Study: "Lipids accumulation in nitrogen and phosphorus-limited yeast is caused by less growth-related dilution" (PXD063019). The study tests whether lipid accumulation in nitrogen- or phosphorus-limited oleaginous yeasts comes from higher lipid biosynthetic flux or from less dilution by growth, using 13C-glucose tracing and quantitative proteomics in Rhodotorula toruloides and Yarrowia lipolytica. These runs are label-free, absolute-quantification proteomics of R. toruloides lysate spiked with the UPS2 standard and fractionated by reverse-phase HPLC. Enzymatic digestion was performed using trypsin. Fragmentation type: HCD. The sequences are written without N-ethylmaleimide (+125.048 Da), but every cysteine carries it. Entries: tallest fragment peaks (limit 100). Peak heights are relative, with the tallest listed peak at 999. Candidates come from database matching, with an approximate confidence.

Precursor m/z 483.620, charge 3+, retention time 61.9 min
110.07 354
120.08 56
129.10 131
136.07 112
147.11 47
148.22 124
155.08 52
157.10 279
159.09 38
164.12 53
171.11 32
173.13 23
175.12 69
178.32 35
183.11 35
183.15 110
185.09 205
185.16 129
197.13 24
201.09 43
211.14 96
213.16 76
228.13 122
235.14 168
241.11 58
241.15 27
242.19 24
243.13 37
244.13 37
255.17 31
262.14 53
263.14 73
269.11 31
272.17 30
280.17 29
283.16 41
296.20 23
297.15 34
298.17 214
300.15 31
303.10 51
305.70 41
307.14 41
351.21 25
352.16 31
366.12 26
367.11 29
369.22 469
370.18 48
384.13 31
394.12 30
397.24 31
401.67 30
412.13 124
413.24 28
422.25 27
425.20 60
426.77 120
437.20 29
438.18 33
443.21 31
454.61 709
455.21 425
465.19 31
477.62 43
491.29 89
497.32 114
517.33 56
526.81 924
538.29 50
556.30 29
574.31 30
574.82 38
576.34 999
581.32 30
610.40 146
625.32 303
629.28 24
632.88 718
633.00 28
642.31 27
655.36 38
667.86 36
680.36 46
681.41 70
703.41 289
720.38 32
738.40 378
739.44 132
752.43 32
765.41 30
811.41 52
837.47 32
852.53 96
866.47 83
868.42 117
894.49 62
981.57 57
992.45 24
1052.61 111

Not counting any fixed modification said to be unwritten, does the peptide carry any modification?
No, none.

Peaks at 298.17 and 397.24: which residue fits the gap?
The observed gap, 99.07, agrees with the residue mass of valine (V), 99.07.

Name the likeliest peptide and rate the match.
SPLVAELELKPPR (prob. 0.99)

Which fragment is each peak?
| m/z | ion |
|---|---|
| 157.10 | a2 |
| 171.11 | VA internal |
| 175.12 | y1 |
| 183.15 | PL-CO internal |
| 185.09 | b2 |
| 185.16 | LV-CO internal |
| 201.09 | AE internal |
| 211.14 | PL internal |
| 213.16 | LV internal |
| 242.19 | LK internal |
| 243.13 | EL internal |
| 272.17 | y2 |
| 280.17 | b3-H2O |
| 298.17 | b3 |
| 300.15 | VAE internal |
| 305.70 | y5^2 |
| 351.21 | y3-H2O |
| 369.22 | y3 |
| 397.24 | b4 |
| 413.24 | LVAE internal |
| 422.25 | y11^3 |
| 426.77 | y7^2 |
| 443.21 | AELE internal |
| 454.61 | y12^3 |
| 477.62 | precursor-H2O^3 |
| 491.29 | y8^2 |
| 497.32 | y4 |
| 526.81 | y9^2 |
| 576.34 | y10^2 |
| 610.40 | y5 |
| 632.88 | y11^2 |
| 681.41 | y12^2 |
| 739.44 | y6 |
| 852.53 | y7 |
| 981.57 | y8 |
| 1052.61 | y9 |